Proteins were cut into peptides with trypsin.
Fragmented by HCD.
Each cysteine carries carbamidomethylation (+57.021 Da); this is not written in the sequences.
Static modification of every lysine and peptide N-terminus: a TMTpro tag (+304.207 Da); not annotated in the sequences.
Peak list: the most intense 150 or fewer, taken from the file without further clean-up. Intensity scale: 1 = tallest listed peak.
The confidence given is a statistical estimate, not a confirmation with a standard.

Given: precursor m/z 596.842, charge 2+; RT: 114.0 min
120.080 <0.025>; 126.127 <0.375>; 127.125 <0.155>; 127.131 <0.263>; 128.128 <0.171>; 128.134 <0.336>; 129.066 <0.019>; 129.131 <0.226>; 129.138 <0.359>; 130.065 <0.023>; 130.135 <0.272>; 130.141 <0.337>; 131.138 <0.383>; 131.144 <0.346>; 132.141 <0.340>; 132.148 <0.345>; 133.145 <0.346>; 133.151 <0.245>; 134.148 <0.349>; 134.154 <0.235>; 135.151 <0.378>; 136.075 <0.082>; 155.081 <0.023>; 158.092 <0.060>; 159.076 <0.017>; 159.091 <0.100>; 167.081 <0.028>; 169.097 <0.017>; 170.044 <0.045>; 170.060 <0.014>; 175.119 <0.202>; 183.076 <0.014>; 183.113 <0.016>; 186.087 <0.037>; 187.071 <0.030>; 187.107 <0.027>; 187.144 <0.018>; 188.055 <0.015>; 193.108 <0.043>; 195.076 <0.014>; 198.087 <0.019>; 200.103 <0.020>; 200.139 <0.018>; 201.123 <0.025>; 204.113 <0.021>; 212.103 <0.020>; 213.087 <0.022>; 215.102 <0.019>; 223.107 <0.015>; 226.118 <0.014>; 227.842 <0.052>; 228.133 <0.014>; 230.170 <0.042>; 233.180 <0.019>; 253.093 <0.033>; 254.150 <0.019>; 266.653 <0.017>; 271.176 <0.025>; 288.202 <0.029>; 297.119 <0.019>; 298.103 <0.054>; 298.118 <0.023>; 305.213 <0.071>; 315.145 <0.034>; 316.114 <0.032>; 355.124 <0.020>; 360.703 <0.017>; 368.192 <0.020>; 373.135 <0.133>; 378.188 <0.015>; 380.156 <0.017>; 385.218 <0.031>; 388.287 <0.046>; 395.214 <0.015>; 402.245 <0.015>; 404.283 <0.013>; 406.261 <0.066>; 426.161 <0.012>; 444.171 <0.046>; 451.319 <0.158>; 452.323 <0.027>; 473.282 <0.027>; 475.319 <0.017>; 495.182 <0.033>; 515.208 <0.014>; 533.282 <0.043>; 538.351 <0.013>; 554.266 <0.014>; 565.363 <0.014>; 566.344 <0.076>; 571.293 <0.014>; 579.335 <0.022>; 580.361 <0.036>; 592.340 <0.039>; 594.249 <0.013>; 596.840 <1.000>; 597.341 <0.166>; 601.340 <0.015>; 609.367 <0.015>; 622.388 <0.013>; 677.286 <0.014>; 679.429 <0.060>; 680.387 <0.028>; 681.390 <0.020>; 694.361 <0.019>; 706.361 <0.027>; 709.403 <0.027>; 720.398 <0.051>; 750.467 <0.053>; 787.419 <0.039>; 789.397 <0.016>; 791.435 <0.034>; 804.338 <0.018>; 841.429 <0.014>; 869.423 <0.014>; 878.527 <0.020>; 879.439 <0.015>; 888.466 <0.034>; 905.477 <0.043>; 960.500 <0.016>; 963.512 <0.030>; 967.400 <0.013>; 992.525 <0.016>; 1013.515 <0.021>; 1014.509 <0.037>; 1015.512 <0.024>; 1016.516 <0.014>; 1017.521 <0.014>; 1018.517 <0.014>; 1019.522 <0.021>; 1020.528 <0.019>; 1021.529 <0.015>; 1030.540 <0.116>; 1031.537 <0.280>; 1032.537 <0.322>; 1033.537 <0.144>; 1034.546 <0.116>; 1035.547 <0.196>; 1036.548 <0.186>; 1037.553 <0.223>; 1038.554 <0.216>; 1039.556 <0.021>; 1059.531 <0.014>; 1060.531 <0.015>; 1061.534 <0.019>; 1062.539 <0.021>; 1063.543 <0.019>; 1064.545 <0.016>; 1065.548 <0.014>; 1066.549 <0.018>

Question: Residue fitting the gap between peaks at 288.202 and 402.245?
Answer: For a gap of 114.043, the match is asparagine (N), with residue mass 114.043.

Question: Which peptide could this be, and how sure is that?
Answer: TWQANLR
Conf.: near certain

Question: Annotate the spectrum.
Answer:
* 126.13 = reporter
* 127.13 = reporter
* 127.13 = reporter
* 128.13 = reporter
* 128.13 = reporter
* 129.13 = reporter
* 129.14 = reporter
* 130.14 = reporter
* 130.14 = reporter
* 131.14 = reporter
* 131.14 = reporter
* 132.14 = reporter
* 132.15 = reporter
* 133.15 = reporter
* 133.15 = reporter
* 134.15 = reporter
* 134.15 = reporter
* 135.15 = reporter
* 158.09 = y1-NH3
* 159.09 = immonium W
* 175.12 = y1
* 271.18 = y2-NH3
* 288.20 = y2
* 305.21 = whole tag
* 385.22 = y3-NH3
* 402.25 = y3
* 406.26 = b1
* 473.28 = y4
* 592.34 = b2
* 596.84 = prec 2+
* 597.34 = prec 2+ isotope
* 601.34 = y5
* 720.40 = b3
* 787.42 = y6
* 791.44 = b4
* 905.48 = b5

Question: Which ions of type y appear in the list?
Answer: y1, y2, y3, y4, y5 and y6.

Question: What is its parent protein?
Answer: Eukaryotic translation initiation factor 4E (EIF4E, P06730), residues 55 to 61.

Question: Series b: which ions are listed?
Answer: b1, b2, b3, b4 and b5.